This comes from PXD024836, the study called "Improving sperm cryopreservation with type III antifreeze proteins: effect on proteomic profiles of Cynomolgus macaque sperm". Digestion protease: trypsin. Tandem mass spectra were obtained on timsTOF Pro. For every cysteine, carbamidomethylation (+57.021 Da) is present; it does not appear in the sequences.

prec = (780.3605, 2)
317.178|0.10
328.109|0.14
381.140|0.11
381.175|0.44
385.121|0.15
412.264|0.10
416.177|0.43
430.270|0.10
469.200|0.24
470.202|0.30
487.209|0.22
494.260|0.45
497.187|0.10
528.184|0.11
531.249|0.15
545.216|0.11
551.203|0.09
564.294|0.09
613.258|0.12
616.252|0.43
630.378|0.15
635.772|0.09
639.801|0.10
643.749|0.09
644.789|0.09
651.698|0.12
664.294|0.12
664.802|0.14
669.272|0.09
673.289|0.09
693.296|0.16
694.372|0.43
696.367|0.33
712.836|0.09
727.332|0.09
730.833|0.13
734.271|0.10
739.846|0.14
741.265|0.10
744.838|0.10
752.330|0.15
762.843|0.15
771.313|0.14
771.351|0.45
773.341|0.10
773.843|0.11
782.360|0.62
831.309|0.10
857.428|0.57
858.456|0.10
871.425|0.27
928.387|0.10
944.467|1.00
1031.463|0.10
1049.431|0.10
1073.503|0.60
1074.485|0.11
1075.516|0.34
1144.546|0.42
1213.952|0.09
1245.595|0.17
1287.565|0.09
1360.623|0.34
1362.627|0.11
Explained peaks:
  381.18 y3 +SM(ox)K
  494.26 y4 +I
  694.37 y6 +SL
  857.43 y7 +Y
  944.47 y8 +S
  1073.50 y9 +E
  1144.55 y10 +A
  1245.60 y11 +T
  1360.62 y12 +D
  744.84 y13²⁺ +Q
  416.18 b4
  487.21 b5 +A
  616.25 b6 +E
  317.18 y3-CH4SO
  630.38 y6-CH4SO
  469.20 b5-H2O
  1049.43 b10-NH3
  771.35 prec-H2O²⁺
Top hit: AQDTAESYSLISM(ox)K
How sure: high, 99%
Competing matches: none close
Modifications: oxidation on M13
Formula: C65H106N16O26S
Calculated mass: 1558.7185 Da
Error: -7.7 ppm
Intensity explained: 51%
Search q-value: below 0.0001
Order taken from the database: S9-L10, S12-K14